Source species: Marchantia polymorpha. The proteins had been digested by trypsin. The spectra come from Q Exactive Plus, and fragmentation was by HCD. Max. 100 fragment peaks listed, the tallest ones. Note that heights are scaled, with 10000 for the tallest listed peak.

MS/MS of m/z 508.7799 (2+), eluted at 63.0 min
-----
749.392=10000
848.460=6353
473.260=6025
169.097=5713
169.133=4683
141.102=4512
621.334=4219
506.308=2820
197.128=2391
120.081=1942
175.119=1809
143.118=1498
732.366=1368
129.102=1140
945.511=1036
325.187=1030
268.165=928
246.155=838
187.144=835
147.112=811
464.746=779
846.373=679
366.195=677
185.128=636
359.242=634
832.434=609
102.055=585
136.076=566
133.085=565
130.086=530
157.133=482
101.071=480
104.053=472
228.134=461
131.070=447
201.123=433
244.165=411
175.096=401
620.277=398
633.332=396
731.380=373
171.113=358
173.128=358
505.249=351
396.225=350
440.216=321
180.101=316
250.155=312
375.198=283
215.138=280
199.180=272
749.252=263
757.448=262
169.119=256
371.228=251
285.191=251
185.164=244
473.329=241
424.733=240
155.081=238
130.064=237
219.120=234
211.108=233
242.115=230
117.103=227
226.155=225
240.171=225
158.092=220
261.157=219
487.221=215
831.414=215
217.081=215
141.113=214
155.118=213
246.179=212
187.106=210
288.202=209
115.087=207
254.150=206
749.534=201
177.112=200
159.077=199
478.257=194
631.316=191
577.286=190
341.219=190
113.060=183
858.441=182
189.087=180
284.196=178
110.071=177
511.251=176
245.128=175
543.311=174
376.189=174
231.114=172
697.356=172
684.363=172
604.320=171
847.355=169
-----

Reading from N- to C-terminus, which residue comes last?
Arginine, i.e. R.

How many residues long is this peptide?
It has 9 residues.

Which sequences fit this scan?
- APVQDFLAR, 0.99

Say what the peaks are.
y1 +R = 175.119; y2 +A = 246.155; y3 +L = 359.242; y4 +F = 506.308; y5 +D = 621.334; y6 +Q = 749.392; y6++ = 375.198; y7 +V = 848.460; y7++ = 424.733; y8 +P = 945.511; y8++ = 473.260; b2 +AP = 169.097; b3 +V = 268.165; b4 +Q = 396.225; b5 +D = 511.251; y1-NH3 = 158.092; y6-H2O = 731.380; y6-NH3 = 732.366; y6-H2O++ = 366.195; y8-NH3++ = 464.746; b3-H2O = 250.155; a2 = 141.102; a3 = 240.171; internal-LA-CO = 157.133; internal-PV-CO = 169.133; internal-LA = 185.128; internal-PV = 197.128; internal-VQ = 228.134; internal-FL = 261.157; internal-PVQ = 325.187; internal-PVQD = 440.216; imm. Q = 101.071; imm. F = 120.081

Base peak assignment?
The m/z 749.392 peak is y6, meaning the last 6 residues (QDFLAR), charge 1+.